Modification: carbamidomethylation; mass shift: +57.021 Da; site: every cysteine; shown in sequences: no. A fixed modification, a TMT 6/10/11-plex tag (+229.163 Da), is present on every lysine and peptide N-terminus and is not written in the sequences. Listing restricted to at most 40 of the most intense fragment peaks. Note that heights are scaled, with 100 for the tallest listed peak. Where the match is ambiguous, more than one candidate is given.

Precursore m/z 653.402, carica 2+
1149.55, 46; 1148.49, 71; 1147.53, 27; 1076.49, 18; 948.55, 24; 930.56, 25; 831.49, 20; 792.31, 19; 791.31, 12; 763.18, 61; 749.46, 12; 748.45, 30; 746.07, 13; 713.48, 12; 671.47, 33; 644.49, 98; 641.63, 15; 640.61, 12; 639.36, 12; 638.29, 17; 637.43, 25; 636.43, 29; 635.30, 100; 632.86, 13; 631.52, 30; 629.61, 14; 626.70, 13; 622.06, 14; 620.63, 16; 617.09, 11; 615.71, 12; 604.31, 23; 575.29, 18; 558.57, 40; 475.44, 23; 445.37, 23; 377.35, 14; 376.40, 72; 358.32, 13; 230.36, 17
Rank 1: GASLLCVK, 99%
Modified residues: only the fixed ones
Chemical formula: C52[13C]8H106N12[15N]2O15S
Calculated monoisotopic mass: 1304.7892 Da
Explained intensity: 51%
Backbone bonds with an ion: 6 of 7
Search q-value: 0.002
Species: Mus musculus
Order taken from the database: G1-A2
Fragment annotation:
b2 or y1-H2O 358.32
y1 376.40
y1 isotope 377.35
b3 445.37
y2 475.44
b4 558.57
y3 635.30
y3 isotope 636.43
parent-H2O++ 644.49
b5 671.47
y4 748.45
y4 isotope 749.46
b6 831.49
b7 930.56
y6 948.55

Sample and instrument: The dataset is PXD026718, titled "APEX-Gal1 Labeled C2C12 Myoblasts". The analysed material came from Mus musculus. Sample conditions: strain: C2C12; material: myoblast cells; treatment: APEX-galectin-1 proximity labeling; extract: streptavidin enrichment of biotinylated proteins. Proteins were proteolysed with trypsin. MS2 spectra: CID, acquired on Orbitrap Fusion. MS2 resolution: low (0.5 m/z tolerance).